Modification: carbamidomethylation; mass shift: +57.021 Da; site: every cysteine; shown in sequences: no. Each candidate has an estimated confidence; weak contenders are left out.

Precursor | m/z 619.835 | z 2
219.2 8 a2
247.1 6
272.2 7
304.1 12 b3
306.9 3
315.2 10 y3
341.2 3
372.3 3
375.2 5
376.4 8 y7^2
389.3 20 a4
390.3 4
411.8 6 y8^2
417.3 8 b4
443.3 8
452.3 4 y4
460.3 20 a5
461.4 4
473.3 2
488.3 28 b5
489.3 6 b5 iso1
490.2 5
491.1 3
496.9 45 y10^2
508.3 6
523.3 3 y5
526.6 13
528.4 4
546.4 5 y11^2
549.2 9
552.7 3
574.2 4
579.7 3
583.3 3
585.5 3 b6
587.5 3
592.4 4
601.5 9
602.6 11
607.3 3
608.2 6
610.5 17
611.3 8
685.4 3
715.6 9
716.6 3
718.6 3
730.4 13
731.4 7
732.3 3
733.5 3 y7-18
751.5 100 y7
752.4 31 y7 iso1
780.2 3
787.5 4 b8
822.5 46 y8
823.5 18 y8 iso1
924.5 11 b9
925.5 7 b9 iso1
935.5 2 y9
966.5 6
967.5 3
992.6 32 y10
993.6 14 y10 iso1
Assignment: FVGLAPMAHPAK
Posterior probability: 99%
Share of listed intensity explained: 69%; Order not fixed by the main ion series: P10-K12

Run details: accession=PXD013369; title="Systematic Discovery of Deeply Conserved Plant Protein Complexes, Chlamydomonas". Organism: Chlamydomonas reinhardtii. The sample: run type: fraction series; strain: UTEX 2337 (cell wall-less); material: whole cells; extract: nuclear extract (CelLytic PN kit); method: size exclusion fractionation (BioSep-SEC-s4000), Orbitrap Fusion; fraction: 34. The enzyme used for digestion was trypsin. Fragment m/z values are accurate only to about 0.5.